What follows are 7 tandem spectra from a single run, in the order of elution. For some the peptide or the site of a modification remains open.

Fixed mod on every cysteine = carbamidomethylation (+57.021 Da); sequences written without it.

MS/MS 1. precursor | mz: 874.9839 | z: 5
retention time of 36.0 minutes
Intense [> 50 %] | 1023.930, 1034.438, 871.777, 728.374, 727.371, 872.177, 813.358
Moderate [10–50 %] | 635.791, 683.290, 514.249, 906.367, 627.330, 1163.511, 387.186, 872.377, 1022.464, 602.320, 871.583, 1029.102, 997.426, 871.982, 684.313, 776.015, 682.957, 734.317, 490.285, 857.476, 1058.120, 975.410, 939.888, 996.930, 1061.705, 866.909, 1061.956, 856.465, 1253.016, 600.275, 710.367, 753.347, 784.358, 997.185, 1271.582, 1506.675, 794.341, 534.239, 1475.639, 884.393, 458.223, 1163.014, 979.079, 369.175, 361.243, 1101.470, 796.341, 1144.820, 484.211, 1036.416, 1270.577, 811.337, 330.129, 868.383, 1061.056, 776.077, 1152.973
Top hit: no reliable match
Neutral mass: 4369.883 Da

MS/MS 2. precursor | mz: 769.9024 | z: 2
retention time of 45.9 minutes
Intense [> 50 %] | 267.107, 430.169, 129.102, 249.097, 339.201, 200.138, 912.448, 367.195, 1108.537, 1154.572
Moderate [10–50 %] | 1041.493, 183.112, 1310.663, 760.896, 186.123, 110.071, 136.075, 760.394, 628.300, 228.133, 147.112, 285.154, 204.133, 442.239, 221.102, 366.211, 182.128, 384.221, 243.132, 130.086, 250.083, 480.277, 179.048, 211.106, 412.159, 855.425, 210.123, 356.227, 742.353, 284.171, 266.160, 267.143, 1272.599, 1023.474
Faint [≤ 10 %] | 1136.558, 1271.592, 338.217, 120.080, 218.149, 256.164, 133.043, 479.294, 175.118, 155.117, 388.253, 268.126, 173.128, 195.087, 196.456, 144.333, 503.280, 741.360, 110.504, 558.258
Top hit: QVGVLEGNLGETGHK picked at isotope +1
Confidence: 0.90
Formula: C65H108N20O23
Neutral mass: 1537.790 Da (M+1 peak)
Fragment annotation: [(129.10, "y1-H2O"), (200.14, "a2"), (912.45, "y9"), (367.20, "b4-NH3"), (1154.57, "y11"), (1041.49, "y10"), (1310.66, "y13"), (760.90, "precursor-H2O++ M+1"), (110.07, "immonium H"), (760.39, "precursor-H2O++"), (628.30, "y6"), (228.13, "b2"), (147.11, "y1"), (285.15, "b3"), (442.24, "y4"), (366.21, "b4-H2O"), (384.22, "b4"), (243.13, "int(LE)"), (130.09, "y1-NH3"), (480.28, "b5-NH3"), (211.11, "b2-NH3"), (855.43, "y8"), (210.12, "b2-H2O"), (356.23, "a4"), (284.17, "y2"), (266.16, "y2-H2O"), (267.14, "b3-H2O"), (1023.47, "y10-H2O"), (1136.56, "y11-H2O"), (256.16, "int(VGV)"), (479.29, "b5-H2O"), (268.13, "b3-NH3"), (195.09, "int(GH)")]

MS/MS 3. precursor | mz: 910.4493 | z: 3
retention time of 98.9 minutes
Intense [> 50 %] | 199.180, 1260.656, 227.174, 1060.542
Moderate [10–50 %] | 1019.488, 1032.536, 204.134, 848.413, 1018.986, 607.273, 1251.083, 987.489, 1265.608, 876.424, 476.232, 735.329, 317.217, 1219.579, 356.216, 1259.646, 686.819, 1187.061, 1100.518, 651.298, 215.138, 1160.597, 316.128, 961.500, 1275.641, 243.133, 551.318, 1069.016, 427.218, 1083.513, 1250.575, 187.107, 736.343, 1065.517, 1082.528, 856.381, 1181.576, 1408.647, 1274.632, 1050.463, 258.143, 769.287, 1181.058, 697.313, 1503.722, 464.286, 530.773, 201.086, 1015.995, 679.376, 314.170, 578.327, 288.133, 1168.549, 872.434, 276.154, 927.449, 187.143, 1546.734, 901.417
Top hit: no confident match
Neutral mass: 2728.326 Da

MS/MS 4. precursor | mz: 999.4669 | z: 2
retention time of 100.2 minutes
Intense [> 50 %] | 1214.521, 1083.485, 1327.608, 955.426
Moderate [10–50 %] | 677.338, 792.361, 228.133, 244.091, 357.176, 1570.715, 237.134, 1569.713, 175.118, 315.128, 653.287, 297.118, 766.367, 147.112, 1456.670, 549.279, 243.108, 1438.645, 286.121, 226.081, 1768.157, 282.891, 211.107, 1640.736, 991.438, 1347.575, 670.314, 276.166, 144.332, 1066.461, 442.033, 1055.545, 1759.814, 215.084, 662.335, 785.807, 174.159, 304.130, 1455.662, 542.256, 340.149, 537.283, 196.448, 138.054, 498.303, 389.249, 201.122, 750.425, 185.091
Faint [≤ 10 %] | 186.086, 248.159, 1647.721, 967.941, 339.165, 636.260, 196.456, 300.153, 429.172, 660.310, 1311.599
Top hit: unassigned
Neutral mass: 1996.919 Da

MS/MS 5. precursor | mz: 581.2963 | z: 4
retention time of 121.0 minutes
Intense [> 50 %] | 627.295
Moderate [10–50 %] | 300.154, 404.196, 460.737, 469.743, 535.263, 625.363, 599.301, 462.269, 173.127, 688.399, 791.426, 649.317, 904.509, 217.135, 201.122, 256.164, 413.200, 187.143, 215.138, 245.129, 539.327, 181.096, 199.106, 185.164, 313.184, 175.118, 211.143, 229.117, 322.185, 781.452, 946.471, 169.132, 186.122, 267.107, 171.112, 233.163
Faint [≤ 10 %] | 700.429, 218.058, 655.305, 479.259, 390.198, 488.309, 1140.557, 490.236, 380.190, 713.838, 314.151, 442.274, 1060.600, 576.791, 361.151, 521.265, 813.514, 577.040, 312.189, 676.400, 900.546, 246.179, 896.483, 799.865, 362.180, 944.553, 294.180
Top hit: GREFHPTLMIDENGVHELVK picked at isotope +1
Confidence: 0.90
Formula: C102H161N29O31S
Neutral mass: 2321.156 Da (M+1 peak)
Fragment annotation: [(627.30, "b5"), (404.20, "b7-H2O++"), (460.74, "b8-H2O++"), (469.74, "b8++"), (535.26, "b9++"), (625.36, "y5"), (599.30, "a5"), (649.32, "b11++"), (413.20, "b7++"), (313.18, "y5++"), (781.45, "y7"), (479.26, "int(VHEL)"), (488.31, "y4"), (490.24, "b4"), (380.19, "int(HEL)"), (713.84, "b12++"), (314.15, "b5++"), (576.79, "precursor-NH3++++"), (577.04, "precursor-NH3++++ M+1"), (312.19, "int(PTL)"), (246.18, "y2"), (362.18, "int(HEL-H2O)"), (294.18, "int(PTL-H2O)")]

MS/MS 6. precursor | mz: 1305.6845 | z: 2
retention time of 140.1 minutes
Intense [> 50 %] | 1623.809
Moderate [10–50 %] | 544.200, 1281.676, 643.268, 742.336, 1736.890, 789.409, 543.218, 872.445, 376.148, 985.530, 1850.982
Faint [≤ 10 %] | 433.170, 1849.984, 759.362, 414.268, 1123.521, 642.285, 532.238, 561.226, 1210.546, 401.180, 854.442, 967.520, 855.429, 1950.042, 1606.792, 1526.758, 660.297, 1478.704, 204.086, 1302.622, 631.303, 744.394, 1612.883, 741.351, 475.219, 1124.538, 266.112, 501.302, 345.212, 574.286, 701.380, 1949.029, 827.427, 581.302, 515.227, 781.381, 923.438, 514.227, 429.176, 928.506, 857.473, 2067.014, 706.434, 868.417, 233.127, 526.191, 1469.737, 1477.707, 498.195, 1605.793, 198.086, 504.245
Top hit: not identified
Neutral mass: 2609.354 Da

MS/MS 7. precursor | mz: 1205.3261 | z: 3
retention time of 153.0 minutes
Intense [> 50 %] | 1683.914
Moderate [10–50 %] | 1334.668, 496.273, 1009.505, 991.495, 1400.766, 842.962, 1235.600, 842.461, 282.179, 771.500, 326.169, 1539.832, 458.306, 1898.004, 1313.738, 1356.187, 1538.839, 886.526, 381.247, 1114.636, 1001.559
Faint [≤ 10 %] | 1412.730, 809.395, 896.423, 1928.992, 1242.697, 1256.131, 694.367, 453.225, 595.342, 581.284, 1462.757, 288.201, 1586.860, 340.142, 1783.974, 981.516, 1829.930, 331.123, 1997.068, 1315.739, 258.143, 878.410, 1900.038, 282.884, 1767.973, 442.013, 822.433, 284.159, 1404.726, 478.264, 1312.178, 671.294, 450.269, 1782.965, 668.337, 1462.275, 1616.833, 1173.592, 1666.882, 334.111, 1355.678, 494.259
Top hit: unknown
Neutral mass: 3612.956 Da
Seems to contain ions of: AMHIQLDSLPEVPALVDVPSVSAQLDDSLLGLLR (3+), giving y2 288.20, b3 340.14, b4 453.23, y4 458.31, b5 581.28, b6 694.37, b7 809.40, b8 896.42, y9 1001.56, y11 1242.70, y12 1313.74, y13 1400.77

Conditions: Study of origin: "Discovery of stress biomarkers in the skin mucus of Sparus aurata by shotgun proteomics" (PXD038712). Source organism: Sparus aurata. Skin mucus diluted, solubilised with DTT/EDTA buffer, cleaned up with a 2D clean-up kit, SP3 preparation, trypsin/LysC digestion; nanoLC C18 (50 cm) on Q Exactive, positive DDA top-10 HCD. Sample details: material: skin mucus; treatment: hypoxia. Protein digestion was performed with trypsin. Spectrometer: Q Exactive.